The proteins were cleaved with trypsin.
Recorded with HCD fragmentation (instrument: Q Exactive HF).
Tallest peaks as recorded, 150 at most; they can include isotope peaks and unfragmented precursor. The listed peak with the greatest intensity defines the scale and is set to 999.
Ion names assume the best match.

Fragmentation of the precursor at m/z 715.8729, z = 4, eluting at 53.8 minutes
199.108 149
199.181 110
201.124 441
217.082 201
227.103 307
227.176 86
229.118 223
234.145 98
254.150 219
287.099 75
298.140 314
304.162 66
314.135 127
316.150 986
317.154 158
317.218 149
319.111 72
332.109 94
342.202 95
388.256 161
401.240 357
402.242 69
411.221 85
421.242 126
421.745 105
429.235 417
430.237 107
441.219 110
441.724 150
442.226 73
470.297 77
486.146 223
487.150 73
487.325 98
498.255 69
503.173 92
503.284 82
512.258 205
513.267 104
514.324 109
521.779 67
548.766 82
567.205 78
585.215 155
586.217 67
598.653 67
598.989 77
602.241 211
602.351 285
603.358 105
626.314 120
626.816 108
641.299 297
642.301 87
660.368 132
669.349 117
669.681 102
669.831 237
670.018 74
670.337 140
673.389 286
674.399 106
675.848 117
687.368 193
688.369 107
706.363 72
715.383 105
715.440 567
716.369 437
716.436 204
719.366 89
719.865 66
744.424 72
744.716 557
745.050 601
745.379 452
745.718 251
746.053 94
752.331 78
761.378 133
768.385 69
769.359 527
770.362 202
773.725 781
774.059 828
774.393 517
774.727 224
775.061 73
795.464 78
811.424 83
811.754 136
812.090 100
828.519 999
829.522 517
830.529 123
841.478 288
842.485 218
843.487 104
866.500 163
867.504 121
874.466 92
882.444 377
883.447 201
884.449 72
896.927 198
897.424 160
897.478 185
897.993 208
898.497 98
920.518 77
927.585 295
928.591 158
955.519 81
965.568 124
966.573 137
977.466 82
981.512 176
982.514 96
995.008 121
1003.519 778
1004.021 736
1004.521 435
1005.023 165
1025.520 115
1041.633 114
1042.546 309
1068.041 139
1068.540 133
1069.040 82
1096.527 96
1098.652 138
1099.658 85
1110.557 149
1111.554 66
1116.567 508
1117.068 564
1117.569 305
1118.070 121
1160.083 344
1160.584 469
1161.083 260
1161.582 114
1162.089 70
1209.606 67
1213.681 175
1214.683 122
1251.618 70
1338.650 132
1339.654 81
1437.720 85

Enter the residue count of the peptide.
Length: 25 residues.

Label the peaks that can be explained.
mz,ion
304.16,y2
441.22,y3
512.26,y4
641.30,y5
769.36,y6
882.44,y7
441.72,y7^2
981.51,y8
1110.56,y9
897.48,y15^2
598.65,y15^3
1003.52,y17^2
669.35,y17^3
1068.04,y18^2
1116.57,y19^2
744.72,y19^3
1160.08,y20^2
773.73,y20^3
811.42,y21^3
201.12,b2
316.15,b3
429.24,b4
752.33,y6-NH3
995.01,y17-NH3^2
298.14,b3-H2O
411.22,b4-H2O
401.24,a4
199.11,internal PE-CO
199.18,internal LI-CO
217.08,internal DT
227.10,internal PE
227.18,internal LI
229.12,internal DL
314.14,internal SPE
342.20,internal DLI
442.23,internal LQEA
317.15,b3 isotope
402.24,a4 isotope
430.24,b4 isotope
598.99,y15^3 isotope
642.30,y5 isotope
669.68,y17^3 isotope
670.02,y17^3 2nd isotope
745.05,y19^3 isotope
745.38,y19^3 2nd isotope
745.72,y19^3 3rd isotope
770.36,y6 isotope
774.06,y20^3 isotope
774.39,y20^3 2nd isotope
774.73,y20^3 3rd isotope
811.75,y21^3 isotope
812.09,y21^3 2nd isotope
883.45,y7 isotope
884.45,y7 2nd isotope
982.51,y8 isotope
1004.02,y17^2 isotope
1004.52,y17^2 2nd isotope
1005.02,y17^2 3rd isotope
1068.54,y18^2 isotope
1069.04,y18^2 2nd isotope
1111.55,y9 isotope
1117.07,y19^2 isotope
1117.57,y19^2 2nd isotope
1118.07,y19^2 3rd isotope
1160.58,y20^2 isotope
1161.08,y20^2 2nd isotope
1161.58,y20^2 3rd isotope

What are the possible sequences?
LSDLISPEPDTRAELLEVLQEAHER
Estimated confidence: near certain, 99%
Other contenders: none

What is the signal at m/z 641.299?
m/z 641.299 is due to y5, that is, the last 5 residues (EAHER), charge 1+.

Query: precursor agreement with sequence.
Referenced to the computed m/z of 715.8726, the error is +0.4 ppm.

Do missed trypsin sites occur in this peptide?
n = 1; after R12.